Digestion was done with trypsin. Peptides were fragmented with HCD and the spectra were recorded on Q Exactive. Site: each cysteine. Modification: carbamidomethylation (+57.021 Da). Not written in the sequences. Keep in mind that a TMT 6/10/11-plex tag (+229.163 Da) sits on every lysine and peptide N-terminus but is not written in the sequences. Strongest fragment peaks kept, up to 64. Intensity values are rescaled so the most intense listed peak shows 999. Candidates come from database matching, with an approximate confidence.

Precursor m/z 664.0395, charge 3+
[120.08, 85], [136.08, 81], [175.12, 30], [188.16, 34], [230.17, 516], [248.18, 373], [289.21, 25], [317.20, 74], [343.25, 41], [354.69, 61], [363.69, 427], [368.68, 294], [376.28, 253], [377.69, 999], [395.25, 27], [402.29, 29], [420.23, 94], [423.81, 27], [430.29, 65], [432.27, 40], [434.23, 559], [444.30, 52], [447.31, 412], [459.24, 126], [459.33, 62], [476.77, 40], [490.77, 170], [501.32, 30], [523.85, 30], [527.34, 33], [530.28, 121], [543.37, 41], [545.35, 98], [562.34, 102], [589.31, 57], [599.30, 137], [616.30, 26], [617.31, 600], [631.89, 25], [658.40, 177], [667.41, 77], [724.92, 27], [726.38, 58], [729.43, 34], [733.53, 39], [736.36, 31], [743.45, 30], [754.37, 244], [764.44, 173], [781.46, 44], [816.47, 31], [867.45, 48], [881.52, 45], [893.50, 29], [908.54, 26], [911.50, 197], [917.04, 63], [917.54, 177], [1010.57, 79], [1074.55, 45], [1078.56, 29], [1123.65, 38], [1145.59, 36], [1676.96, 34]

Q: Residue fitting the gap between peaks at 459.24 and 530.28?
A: Difference 71.04, in line with alanine (A) (residue mass 71.04).

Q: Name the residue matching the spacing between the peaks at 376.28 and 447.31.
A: The difference is 71.03, which corresponds to alanine (A), residue mass 71.04.

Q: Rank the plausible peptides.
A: NDASHLLVFTTDAK
Confidence: very strong, 99%

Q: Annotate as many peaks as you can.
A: {"377.69": "b5++", "617.31": "b4", "434.23": "b6++", "230.17": "whole tag", "447.31": "y2", "368.68": "b5-H2O++", "376.28": "y1", "754.37": "b5", "911.50": "y6", "764.44": "y5", "490.77": "b7++", "599.30": "b4-H2O", "459.24": "b2", "530.28": "b3", "562.34": "y3", "120.08": "Imm-F", "1010.57": "y7", "430.29": "y2-NH3", "726.38": "a5", "589.31": "a4", "867.45": "b6", "1123.65": "y8", "736.36": "b5-H2O", "893.50": "y6-H2O"}
Apparently also in the isolation window: SLLDASEEAIKK, 3+, precursor 664.41. Ions: b3 543.37, b4 658.40, b5 729.43, y2 733.53, b6 816.47, b8 1074.55, b9 1145.59